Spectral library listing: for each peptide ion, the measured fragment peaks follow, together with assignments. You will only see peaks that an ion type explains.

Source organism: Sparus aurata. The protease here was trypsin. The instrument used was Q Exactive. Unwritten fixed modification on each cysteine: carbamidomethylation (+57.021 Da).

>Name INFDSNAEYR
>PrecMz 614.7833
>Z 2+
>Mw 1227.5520
M/Z	height	Ion
86.097	1000	L/I immonium
87.055	37	N immonium
88.039	37	D immonium
102.055	44	E immonium
120.080	130	F immonium
136.075	70	Y immonium
158.092	31	y1-NH3
175.118	114	y1
200.138	71	a2
211.107	114	b2-NH3
228.133	284	b2
234.122	89	internal NF-CO
262.117	40	internal NF
321.154	26	y2-NH3
338.180	157	y2
375.202	37	b3
467.223	35	y3
538.259	64	y4
652.301	69	y5
739.333	300	y6
854.359	260	y7
1001.427	325	y8
1098.443	44	y9-NH3
1115.469	135	y9
//
P(correct): 99%

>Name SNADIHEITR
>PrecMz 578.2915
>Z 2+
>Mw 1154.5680
M/Z	height	Ion
84.045	215	E-H2O immonium
86.097	1000	L/I immonium
87.056	158	N immonium
88.040	98	D immonium
102.055	232	E immonium
110.071	342	H immonium
158.092	137	y1-NH3
175.119	387	y1
202.082	178	b2
328.179	78	y5²⁺
371.238	121	y3-H2O
389.250	105	y3
518.292	83	y4
655.352	102	y5
//
P(correct): 98%